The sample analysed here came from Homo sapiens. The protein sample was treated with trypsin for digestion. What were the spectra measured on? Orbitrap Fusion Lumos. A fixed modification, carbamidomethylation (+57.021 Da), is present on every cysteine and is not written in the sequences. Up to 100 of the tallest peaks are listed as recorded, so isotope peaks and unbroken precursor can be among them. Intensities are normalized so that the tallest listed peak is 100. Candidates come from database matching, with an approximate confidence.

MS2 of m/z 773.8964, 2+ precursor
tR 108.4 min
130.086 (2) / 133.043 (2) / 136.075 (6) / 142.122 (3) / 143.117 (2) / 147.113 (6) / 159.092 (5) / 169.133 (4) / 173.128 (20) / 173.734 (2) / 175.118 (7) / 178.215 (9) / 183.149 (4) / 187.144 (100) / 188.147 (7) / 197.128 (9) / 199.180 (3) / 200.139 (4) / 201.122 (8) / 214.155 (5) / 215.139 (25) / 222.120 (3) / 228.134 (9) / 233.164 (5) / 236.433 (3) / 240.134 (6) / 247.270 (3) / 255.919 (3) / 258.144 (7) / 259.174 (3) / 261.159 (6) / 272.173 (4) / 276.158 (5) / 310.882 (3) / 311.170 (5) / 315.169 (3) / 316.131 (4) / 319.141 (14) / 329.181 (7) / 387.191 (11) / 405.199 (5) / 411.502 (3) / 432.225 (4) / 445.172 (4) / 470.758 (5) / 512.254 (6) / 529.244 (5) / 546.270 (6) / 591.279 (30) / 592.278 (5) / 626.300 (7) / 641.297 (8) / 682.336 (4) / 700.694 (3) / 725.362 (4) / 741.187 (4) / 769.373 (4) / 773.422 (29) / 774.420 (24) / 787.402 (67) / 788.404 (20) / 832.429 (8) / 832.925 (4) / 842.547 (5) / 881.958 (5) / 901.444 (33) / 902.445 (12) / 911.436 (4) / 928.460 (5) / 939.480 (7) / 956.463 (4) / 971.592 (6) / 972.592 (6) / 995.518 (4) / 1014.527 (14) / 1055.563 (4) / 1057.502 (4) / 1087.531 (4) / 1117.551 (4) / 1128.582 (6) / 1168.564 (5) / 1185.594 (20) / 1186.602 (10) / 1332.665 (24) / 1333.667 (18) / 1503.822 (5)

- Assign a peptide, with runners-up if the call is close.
  TIFGNLNPVWEEK [almost certain]

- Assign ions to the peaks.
  y1-NH3+ 130.086; y1+ 147.113; Imm-W 159.092; a2+ 187.144; a2+ isotope 188.147; b2-H2O+ 197.128; NL-CO internal 200.139; b2+ 215.139; NL internal 228.134; IF-CO internal 233.164; y2-H2O+ 258.144; IF internal 261.159; y2+ 276.158; NPV internal 311.170; WE internal 316.131; FGN internal 319.141; y3-H2O+ 387.191; y3+ 405.199; IFGN internal 432.225; WEE internal 445.172; PVWE internal 512.254; y4+ 591.279; y4+ isotope 592.278; PVWEE internal 641.297; y6+ 787.402; y6+ isotope 788.404; y7+ 901.444; y8+ 1014.527; y9+ 1128.582; y10-NH3+ 1168.564; y10+ 1185.594; y10+ isotope 1186.602; y11+ 1332.665; y11+ isotope 1333.667
Likely co-fragmented peptide: TVQLNVCSSEEVEKVVEIVR, 3+, precursor 773.07. Ions: y1+ 175.118; b2+ 201.122; b3+ 329.181; y7+ 842.547; b8+ 902.445; y8+ 971.592